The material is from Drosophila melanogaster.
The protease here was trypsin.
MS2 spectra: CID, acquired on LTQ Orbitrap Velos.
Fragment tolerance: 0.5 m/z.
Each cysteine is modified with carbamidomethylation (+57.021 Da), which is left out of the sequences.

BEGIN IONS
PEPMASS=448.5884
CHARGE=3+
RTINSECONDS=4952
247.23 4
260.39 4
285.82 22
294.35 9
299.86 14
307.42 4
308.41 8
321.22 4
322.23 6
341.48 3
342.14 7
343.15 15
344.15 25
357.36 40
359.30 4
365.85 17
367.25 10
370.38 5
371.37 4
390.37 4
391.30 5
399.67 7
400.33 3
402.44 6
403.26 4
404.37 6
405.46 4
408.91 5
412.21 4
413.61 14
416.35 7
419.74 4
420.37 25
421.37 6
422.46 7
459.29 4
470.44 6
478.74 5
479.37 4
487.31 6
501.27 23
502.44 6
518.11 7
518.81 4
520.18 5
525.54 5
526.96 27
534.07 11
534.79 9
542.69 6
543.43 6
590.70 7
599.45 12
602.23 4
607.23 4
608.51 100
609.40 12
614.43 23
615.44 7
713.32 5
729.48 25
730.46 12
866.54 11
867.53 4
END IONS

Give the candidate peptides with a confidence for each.
* KYWHDLLQLK	high, 99%

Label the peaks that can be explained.
- 501.27: y4
- 502.44: y4 iso1
- 526.96: y8++
- 534.07: b8-H2O++
- 599.45: b9++ or y9-H2O++
- 608.51: y9++
- 614.43: y5
- 729.48: y6
- 866.54: y7
- 867.53: y7 iso1

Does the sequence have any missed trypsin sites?
Yes; the enzyme missed 1, after K1.